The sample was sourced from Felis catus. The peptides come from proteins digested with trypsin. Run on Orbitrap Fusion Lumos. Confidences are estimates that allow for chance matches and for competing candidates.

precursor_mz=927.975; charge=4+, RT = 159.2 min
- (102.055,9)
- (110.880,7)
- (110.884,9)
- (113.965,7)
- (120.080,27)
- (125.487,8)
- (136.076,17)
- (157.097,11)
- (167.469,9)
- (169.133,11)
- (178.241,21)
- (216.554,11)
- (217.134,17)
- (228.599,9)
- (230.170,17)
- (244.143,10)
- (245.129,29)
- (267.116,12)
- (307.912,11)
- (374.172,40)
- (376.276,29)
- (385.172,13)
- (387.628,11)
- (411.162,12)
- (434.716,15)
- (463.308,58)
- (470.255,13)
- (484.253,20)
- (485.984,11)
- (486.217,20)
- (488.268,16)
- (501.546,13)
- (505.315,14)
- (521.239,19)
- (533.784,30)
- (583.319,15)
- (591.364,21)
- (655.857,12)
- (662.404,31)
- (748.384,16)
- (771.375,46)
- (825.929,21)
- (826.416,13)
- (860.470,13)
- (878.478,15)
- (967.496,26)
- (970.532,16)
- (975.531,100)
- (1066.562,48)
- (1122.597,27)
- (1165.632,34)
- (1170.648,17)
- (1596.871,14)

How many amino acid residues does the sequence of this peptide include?
Its length is 31 residues.

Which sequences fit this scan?
SAIRDNNPVVVLENELMYGVPFEFPSEAQSK[+229.1629]
Probability correct: 0.99

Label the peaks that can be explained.
102.055 is immonium E; 120.080 is immonium F; 136.076 is immonium Y; 157.097 is GV internal; 217.134 is PF-CO internal; 230.170 is whole tag; 245.129 is PF internal; 374.172 is ELM internal; 376.276 is y1; 385.172 is PSEA internal; 434.716 is b8++; 463.308 is y2; 484.253 is b9++; 486.217 is LENE internal; 488.268 is y7++; 521.239 is PFEF internal; 533.784 is b10++; 583.319 is b11++; 591.364 is y3; 662.404 is y4; 748.384 is y11++; 771.375 is b7; 825.929 is b15++; 860.470 is y6-H2O; 878.478 is y6; 967.496 is b9; 975.531 is y7; 1066.562 is b10; 1122.597 is y8; 1165.632 is b11

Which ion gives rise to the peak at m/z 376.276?
mz=376.276; ion=y1; description=the last residue (K), charge 1+

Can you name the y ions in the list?
y1, y2, y3, y4, y6, y7, y8 and y11.